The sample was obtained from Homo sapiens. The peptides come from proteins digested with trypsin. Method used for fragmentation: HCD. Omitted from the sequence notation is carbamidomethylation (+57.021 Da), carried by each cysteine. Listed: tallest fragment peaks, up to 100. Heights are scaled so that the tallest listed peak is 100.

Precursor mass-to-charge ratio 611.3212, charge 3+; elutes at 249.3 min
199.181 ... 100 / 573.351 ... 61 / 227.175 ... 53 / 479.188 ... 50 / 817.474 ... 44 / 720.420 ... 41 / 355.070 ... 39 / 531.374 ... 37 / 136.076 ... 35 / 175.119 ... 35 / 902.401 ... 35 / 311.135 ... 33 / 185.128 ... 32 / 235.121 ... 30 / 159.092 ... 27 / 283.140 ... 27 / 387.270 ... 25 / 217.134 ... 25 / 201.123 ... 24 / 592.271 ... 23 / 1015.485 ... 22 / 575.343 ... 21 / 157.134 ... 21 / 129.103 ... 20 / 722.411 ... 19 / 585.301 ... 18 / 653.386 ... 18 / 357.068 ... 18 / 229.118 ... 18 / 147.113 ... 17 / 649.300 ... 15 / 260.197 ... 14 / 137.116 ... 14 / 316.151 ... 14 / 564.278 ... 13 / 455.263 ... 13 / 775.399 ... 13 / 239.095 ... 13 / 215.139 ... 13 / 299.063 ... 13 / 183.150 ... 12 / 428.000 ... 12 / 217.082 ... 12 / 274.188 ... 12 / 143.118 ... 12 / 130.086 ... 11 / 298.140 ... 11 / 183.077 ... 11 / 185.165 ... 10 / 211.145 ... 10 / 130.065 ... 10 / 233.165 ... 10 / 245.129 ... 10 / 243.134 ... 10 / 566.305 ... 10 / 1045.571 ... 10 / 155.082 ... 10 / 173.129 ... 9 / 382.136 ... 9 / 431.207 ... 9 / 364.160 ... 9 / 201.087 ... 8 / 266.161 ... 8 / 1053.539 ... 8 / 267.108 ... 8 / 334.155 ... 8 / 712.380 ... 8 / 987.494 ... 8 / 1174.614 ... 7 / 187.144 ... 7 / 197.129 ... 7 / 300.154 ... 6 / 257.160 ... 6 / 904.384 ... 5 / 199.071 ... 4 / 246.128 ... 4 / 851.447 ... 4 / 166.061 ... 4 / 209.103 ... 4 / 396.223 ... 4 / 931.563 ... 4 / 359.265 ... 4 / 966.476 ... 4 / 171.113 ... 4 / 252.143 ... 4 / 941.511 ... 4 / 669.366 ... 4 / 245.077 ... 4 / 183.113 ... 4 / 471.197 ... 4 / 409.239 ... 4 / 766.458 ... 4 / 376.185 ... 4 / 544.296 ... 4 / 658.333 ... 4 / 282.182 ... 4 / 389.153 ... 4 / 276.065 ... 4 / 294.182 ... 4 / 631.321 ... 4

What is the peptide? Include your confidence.
(-17.03)-QAGALPHEDLPFWLVR (confidence 0.99)

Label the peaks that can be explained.
175.119,y1 +R
274.188,y2 +V
387.270,y3 +L
573.351,y4 +W
720.420,y5 +F
817.474,y6 +P
409.239,y6^2+
183.077,b2 +(-17.03)-QA
311.135,b4 +GA
658.333,b7 +LPH
902.401,b9 +ED
1015.485,b10 +L
257.160,y2-NH3
155.082,a2
283.140,a4
987.494,a10
282.182,int(ALP)
364.160,int(PHE)
382.136,int(HED)
431.207,int(PFW)
479.188,int(PHED)
544.296,int(LPFW)
592.271,int(PHEDL)
159.092,W immonium

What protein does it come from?
Lipase maturation factor 2 (LMF2, Q9BU23), residues 157 to 172.

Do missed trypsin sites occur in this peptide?
Count: 0.

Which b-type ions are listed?
b2, b4, b7, b9 and b10.